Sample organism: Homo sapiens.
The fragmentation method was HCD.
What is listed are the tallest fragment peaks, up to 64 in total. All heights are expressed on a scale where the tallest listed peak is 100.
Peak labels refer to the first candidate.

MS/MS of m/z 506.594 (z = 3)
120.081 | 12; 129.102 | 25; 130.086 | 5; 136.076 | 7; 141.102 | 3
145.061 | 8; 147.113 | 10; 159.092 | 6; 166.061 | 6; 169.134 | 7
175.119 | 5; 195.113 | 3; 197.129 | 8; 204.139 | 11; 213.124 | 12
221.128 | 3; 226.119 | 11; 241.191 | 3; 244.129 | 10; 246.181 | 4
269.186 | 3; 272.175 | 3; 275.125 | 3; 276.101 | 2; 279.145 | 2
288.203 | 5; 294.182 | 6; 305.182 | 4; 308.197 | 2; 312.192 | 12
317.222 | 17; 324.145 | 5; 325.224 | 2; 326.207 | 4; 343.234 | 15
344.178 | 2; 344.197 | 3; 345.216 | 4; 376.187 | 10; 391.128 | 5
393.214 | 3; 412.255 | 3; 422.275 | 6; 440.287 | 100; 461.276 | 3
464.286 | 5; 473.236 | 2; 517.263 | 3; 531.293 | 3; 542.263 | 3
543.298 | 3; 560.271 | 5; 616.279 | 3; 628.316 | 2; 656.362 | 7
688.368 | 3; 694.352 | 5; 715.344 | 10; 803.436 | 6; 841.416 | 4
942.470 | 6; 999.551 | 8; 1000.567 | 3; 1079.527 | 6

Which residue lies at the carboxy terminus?
K, that is, lysine.

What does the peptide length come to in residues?
The peptide is 14 residues long.

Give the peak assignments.
imm(F) at 120.081, y(1)-H2O at 129.102, y(1)-NH3 at 130.086, b(2) at 145.061, y(1) at 147.113, internal PV-CO at 169.134, internal PP at 195.113, internal PV at 197.129, internal DK at 244.129, y(2) at 246.181, b(3) at 276.101, internal PPV at 294.182, y(3)-H2O at 325.224, y(3)-NH3 at 326.207, y(3) at 343.234, internal PVF at 344.197, b(4) at 391.128, y(7)-H2O++ at 393.214, y(4)-H2O at 422.275, y(4) at 440.287, internal PVFTD at 560.271, b(6) at 616.279, y(6) at 656.362, b(7) at 715.344, y(7) at 803.436, y(9) at 999.551

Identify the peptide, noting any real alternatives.
- SGMDKPVFTDPPVK, probability 99%

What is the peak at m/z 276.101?
m/z 276.101 is due to b(3), that is, the first 3 residues (SGM), charge 1+.